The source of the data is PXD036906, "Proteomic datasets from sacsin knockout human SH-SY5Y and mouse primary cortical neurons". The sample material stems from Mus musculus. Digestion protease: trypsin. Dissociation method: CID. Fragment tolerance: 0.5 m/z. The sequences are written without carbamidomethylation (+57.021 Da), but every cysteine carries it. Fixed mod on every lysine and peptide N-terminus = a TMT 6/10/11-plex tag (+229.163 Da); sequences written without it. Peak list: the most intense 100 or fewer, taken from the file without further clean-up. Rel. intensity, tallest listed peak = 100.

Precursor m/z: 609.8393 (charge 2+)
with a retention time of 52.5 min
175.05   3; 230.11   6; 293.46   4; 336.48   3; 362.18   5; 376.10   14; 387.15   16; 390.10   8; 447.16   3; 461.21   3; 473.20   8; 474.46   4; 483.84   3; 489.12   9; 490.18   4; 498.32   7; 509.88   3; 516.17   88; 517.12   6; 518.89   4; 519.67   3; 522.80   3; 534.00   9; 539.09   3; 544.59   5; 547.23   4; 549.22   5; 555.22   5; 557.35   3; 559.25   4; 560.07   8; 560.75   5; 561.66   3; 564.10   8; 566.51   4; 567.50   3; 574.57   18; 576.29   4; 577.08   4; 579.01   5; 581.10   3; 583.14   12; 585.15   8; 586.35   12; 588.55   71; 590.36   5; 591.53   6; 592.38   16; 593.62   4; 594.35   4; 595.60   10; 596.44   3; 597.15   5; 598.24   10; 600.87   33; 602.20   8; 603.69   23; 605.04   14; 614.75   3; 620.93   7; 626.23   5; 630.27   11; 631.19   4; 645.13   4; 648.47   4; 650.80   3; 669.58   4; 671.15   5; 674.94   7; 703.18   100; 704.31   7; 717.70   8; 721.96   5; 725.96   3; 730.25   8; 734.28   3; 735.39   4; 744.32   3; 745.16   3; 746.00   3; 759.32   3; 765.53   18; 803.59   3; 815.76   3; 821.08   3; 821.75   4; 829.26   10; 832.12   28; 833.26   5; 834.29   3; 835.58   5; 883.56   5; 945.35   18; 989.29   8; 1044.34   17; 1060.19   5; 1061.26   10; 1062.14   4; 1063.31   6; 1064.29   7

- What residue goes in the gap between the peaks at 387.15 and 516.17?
  The match is glutamate (E): gap 129.02, residue mass 129.04.

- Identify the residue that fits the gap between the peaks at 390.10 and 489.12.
  Gap 99.02: valine (V), residue mass 99.07.

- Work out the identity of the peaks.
  175.05 y1+ +R, 387.15 y3+ +LV, 516.17 y4+ +E, 730.25 y6+ +VD, 829.26 y7+ +V, 390.10 b1+ +C, 489.12 b2+ +V, 703.18 b4+ +VD, 832.12 b5+ +E, 945.35 b6+ +L, 1044.34 b7+ +V, 461.21 a2+, 600.87 prec-H2O++, 490.18 b2+ isotope, 517.12 y4+ isotope, 704.31 b4+ isotope, 833.26 b5+ isotope

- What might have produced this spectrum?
  CVVDELVR
Estimated probability: 99%

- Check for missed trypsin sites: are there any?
  The peptide contains none.

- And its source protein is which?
  Probable cysteine--tRNA ligase, mitochondrial (Cars2, Q8BYM8), residues 470 to 477.